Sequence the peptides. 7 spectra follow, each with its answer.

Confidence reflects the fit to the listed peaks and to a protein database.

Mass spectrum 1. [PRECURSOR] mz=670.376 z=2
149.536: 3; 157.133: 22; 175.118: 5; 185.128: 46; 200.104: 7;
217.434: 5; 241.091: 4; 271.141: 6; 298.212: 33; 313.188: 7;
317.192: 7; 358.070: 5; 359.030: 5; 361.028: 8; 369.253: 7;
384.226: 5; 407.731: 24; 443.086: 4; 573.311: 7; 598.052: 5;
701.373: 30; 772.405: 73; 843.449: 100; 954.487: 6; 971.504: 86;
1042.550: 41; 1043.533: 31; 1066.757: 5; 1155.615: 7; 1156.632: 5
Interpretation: ALLAQAAQQQAAR
Conf.: very high
Close rivals: none found
Theoretical neutral mass: 1338.7368 Da | Protein match: WD repeat-containing protein 26 (LOC113497806, A0A7E5VZ16) | Position in protein: 205-217 | Protein's organism: Trichoplusia ni
Annotation: 843.449 -> y8, 971.504 -> y9, 772.405 -> y7, 185.128 -> b2, 1042.550 -> y10, 298.212 -> b3, 701.373 -> y6, 157.133 -> a2, 369.253 -> b4, 317.192 -> y3, 200.104 -> internal AQ, 573.311 -> y5, 1155.615 -> y11, 313.188 -> internal LAQ, 271.141 -> internal AQA, 954.487 -> y9-NH3, 384.226 -> internal LAQA, 175.118 -> y1

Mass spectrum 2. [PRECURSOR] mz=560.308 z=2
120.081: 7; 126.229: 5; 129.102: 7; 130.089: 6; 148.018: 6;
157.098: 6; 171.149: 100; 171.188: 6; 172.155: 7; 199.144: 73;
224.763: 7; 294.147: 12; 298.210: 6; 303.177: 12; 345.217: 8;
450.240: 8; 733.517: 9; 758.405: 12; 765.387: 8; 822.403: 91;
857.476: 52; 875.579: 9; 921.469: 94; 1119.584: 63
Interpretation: VVVGSEVGVM[Oxidation]K
Conf.: very high
Close rivals: none found
Theoretical neutral mass: 1118.6005 Da | Protein match: non-specific serine/threonine protein kinase (LOC113498184, A0A7E5VZY4) | Position in protein: 140-150 | Protein's organism: Trichoplusia ni
Annotation: 171.149 -> a2, 921.469 -> y9, 822.403 -> y8, 199.144 -> b2, 857.476 -> y9-CH4SO, 758.405 -> y8-CH4SO, 294.147 -> y2, 765.387 -> y7, 450.240 -> y4, 172.155 -> a2 M+1, 129.102 -> y1-H2O, 157.098 -> internal VG, 298.210 -> b3, 130.089 -> y1-NH3

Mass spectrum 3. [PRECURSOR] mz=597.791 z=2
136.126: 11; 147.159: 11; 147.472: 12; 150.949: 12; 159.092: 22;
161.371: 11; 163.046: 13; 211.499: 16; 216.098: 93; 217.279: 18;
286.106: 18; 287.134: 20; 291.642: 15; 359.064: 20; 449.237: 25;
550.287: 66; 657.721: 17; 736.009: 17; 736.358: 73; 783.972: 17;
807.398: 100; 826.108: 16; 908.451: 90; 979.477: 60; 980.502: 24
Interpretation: TNATAWTSSQK
Conf.: very high
Close rivals: none found
Theoretical neutral mass: 1193.5677 Da | Protein match: Uncharacterized protein LOC113495268 (LOC113495268, A0A7E5VN32) | Position in protein: 73-83 | Protein's organism: Trichoplusia ni
Annotation: 807.398 -> y7, 216.098 -> b2, 908.451 -> y8, 736.358 -> y6, 550.287 -> y5, 979.477 -> y9, 449.237 -> y4, 159.092 -> immonium W, 287.134 -> b3

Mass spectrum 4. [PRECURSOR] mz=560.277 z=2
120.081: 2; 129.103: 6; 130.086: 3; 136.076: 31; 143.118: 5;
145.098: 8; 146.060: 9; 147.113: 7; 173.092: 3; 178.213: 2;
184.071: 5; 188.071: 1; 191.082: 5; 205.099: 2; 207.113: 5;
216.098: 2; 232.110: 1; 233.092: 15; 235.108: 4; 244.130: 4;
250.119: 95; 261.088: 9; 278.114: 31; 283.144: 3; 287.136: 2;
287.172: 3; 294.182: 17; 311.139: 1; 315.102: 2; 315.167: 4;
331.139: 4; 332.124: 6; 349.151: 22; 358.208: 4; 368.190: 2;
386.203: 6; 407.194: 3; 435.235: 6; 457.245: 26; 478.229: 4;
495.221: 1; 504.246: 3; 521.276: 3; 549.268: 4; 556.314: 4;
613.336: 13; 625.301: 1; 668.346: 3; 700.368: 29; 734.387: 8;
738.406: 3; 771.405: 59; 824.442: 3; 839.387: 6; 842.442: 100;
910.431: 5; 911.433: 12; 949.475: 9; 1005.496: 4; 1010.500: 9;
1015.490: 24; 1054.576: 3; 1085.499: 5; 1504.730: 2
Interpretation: NYAASGVYFK
Conf.: very high
Close rivals: none found
Theoretical neutral mass: 1118.5397 Da
Annotation: 842.442 -> y8, 250.119 -> a2, 771.405 -> y7, 278.114 -> b2, 136.076 -> immonium Y, 700.368 -> y6, 457.245 -> y3, 349.151 -> b3, 294.182 -> y2, 613.336 -> y5, 261.088 -> b2-NH3, 147.113 -> y1, 386.203 -> y7++, 332.124 -> b3-NH3, 129.103 -> y1-H2O, 207.113 -> internal YA-CO, 235.108 -> internal YA, 244.130 -> internal SGV, 315.167 -> internal ASGV, 1005.496 -> y9, 556.314 -> y4, 331.139 -> b3-H2O, 130.086 -> y1-NH3, 283.144 -> internal YF-CO, 407.194 -> internal SGVY, 216.098 -> internal ASG, 120.081 -> immonium F, 287.136 -> internal AASG, 311.139 -> internal YF

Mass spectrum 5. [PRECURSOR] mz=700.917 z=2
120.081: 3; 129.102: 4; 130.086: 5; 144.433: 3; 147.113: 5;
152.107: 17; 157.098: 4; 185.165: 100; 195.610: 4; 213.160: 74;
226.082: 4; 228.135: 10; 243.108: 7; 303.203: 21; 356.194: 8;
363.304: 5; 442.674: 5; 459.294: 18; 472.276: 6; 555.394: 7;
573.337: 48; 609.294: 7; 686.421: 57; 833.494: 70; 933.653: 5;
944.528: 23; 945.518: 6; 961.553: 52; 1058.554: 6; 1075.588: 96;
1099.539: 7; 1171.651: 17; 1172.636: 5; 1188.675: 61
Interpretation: VILNQFINGVGVK
Conf.: very high
Close rivals: none found
Theoretical neutral mass: 1399.8187 Da | Protein match: Large ribosomal subunit protein bL9m (LOC113504868, A0A7E5WQY6) | Position in protein: 70-82 | Protein's organism: Trichoplusia ni
Annotation: 185.165 -> a2, 1075.588 -> y10, 213.160 -> b2, 833.494 -> y8, 1188.675 -> y11, 686.421 -> y7, 961.553 -> y9, 573.337 -> y6, 944.528 -> y9-NH3, 303.203 -> y3, 459.294 -> y5, 1171.651 -> y11-NH3, 228.135 -> internal LN, 356.194 -> internal LNQ, 243.108 -> internal NQ, 130.086 -> y1-NH3, 147.113 -> y1, 157.098 -> internal GV, 129.102 -> y1-H2O, 120.081 -> immonium F

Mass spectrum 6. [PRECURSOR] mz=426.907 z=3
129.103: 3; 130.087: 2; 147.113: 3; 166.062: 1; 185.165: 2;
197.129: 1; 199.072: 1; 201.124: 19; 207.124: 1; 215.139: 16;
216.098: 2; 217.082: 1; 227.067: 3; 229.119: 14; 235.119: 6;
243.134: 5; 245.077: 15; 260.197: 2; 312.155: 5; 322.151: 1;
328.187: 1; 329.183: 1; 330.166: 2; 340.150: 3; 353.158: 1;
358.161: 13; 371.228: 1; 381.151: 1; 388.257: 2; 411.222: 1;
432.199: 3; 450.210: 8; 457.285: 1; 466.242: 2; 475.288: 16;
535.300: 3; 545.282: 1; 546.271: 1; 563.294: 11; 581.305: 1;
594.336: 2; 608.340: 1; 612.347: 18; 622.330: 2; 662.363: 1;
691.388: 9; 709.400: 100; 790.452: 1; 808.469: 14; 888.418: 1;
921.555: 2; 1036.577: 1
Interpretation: LEDIVPHSQIK
Conf.: very high
Close rivals: none found
Theoretical neutral mass: 1277.6980 Da | Protein match: Transmembrane protein 214 (LOC113502830, A0A7E5WJ62) | Position in protein: 36-46 | Protein's organism: Trichoplusia ni
Annotation: 709.400 -> y6, 201.124 -> internal DI-CO, 612.347 -> y5, 215.139 -> a2, 475.288 -> y4, 245.077 -> internal ED, 229.119 -> internal DI, 808.469 -> y7, 358.161 -> b3, 563.294 -> internal PHSQI, 691.388 -> y6-H2O, 450.210 -> internal PHSQ, 235.119 -> internal PH, 243.134 -> b2, 340.150 -> b3-H2O, 227.067 -> internal ED-H2O, 129.103 -> y1-H2O, 147.113 -> y1, 216.098 -> internal SQ, 260.197 -> y2, 466.242 -> internal HSQI, 594.336 -> y5-H2O, 330.166 -> a3, 130.087 -> y1-NH3, 921.555 -> y8, 388.257 -> y3, 197.129 -> internal VP, 207.124 -> internal PH-CO, 322.151 -> internal PHS, 1036.577 -> y9, 217.082 -> internal ED-CO, 790.452 -> y7-H2O, 329.183 -> internal SQI, 353.158 -> internal HSQ, 371.228 -> y3-NH3, 328.187 -> internal DIV

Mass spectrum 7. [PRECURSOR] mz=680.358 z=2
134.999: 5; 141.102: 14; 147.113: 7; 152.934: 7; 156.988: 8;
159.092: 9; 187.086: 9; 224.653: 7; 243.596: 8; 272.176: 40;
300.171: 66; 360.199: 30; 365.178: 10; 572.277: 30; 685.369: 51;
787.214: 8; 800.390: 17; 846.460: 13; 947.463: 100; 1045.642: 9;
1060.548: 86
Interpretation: LWIFDLPDGGAR
Conf.: very high
Close rivals: none found
Theoretical neutral mass: 1358.6983 Da | Protein match: WD repeat-containing protein 36 (LOC113496757, A0A7E5VUR8) | Position in protein: 299-310 | Protein's organism: Trichoplusia ni
Annotation: 947.463 -> y9, 1060.548 -> y10, 300.171 -> b2, 685.369 -> y7, 272.176 -> a2, 572.277 -> y6, 360.199 -> y4, 800.390 -> y8, 159.092 -> immonium W

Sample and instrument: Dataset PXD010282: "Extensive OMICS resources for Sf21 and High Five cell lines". Species in the dataset: Spodoptera frugiperda and Trichoplusia ni. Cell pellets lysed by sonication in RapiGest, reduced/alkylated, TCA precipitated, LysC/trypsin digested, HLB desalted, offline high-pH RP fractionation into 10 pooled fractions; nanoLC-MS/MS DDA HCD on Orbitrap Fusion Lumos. Protein cleavage by trypsin. Peaks come from MaxQuant's processed lists, in which most multiply charged fragments are given as 1+.